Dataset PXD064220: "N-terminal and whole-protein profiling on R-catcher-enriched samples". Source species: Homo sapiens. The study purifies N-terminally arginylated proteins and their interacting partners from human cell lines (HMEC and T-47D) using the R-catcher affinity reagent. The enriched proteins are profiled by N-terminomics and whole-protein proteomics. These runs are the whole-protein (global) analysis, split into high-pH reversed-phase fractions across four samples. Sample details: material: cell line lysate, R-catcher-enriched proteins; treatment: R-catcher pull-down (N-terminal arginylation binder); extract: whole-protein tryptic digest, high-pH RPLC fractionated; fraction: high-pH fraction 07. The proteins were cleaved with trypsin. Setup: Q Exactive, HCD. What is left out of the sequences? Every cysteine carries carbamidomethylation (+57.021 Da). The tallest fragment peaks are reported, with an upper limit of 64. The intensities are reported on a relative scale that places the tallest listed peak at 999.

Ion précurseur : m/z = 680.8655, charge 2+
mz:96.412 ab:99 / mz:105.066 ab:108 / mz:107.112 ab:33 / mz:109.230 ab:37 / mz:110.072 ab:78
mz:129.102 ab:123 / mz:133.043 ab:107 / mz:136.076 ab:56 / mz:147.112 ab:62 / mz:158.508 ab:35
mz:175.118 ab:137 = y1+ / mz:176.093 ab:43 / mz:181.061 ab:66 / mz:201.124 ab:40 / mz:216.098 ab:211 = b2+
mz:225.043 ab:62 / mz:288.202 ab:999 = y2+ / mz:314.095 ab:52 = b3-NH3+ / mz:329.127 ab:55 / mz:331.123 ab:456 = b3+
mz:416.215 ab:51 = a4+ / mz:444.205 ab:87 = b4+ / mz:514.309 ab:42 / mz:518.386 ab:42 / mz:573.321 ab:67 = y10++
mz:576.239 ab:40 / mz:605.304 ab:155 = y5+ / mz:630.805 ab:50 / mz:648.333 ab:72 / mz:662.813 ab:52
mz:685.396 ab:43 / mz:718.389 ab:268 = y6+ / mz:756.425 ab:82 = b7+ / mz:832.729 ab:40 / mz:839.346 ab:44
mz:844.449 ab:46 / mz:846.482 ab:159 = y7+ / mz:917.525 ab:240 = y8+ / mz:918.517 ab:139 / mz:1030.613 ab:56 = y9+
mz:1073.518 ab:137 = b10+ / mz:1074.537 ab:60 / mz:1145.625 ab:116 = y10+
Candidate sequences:
- SQDLAKIMADIR - near certain
Formula: C57H101N17O19S | Precursor error: -1.2 ppm | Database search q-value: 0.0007 | Protein match: Keratin, type I cytoskeletal 18 (KRT18, P05783) | Location: 242-253 | Taxon: Homo sapiens | Stretches of unproven order: S1-Q2, M8-D10